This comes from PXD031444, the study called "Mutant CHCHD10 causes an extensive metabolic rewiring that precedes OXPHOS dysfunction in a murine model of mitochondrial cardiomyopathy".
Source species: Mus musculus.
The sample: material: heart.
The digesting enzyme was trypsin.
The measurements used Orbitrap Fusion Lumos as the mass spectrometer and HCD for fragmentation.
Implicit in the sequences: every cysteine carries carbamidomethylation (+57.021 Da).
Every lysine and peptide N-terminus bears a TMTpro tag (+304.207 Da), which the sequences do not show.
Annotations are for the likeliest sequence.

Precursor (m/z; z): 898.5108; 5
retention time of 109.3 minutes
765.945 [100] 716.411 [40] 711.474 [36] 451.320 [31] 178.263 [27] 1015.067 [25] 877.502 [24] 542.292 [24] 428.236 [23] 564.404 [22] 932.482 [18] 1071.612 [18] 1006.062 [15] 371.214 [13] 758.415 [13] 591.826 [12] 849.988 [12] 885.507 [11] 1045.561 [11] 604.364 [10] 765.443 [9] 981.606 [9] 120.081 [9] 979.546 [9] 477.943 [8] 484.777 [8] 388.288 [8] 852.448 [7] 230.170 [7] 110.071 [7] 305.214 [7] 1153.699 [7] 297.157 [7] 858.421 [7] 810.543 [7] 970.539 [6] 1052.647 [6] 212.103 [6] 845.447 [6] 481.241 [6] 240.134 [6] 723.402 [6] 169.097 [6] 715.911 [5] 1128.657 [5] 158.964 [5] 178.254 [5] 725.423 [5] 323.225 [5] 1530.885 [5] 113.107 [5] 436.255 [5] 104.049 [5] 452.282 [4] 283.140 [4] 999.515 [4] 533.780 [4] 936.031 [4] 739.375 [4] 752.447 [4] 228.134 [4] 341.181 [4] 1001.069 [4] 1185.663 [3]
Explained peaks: 451.320 -> y(1) +K | 564.404 -> y(2) +L | 711.474 -> y(3) +F | 810.543 -> y(4) +V | 981.606 -> y(6) +GN | 1052.647 -> y(7) +A | 1153.699 -> y(8) +T | 725.423 -> y(11)²⁺ +PAQ | 452.282 -> b(1) +F | 723.402 -> b(4) +AAE | 852.448 -> b(5) +E | 999.515 -> b(6) +F | 716.411 -> b(7)²⁺ +K | 1530.885 -> b(8) +V | 765.945 -> b(8)²⁺ | 849.988 -> b(10)²⁺ +PA | 885.507 -> b(11)²⁺ +A | 936.031 -> b(12)²⁺ +T | 979.546 -> b(13)²⁺ +S | 1015.067 -> b(14)²⁺ +A | 1071.612 -> b(15)²⁺ +I | 1001.069 -> y(17)-H2O²⁺ | 970.539 -> b(13)-H2O²⁺ | 1006.062 -> b(14)-H2O²⁺ | 169.097 -> internal-PA | 212.103 -> internal-NP | 228.134 -> internal-IN | 240.134 -> internal-PAA | 283.140 -> internal-NPA | 297.157 -> internal-PAQ | 341.181 -> internal-PAAT | 120.081 -> Imm-F | 305.214 -> intact tag
Best candidate: FAAEEFKVPAATSAIITNDGIGINPAQTAGNVFLK - 0.99
PTMs: only the fixed ones | Formula: C186[13C]21H330N44[15N]6O59 | Intensity explained: 60% | Source protein: Ubiquitin-fold modifier 1 (Ufm1, P61961) | Protein's organism: Mus musculus | Measured neutral mass: 4487.518 Da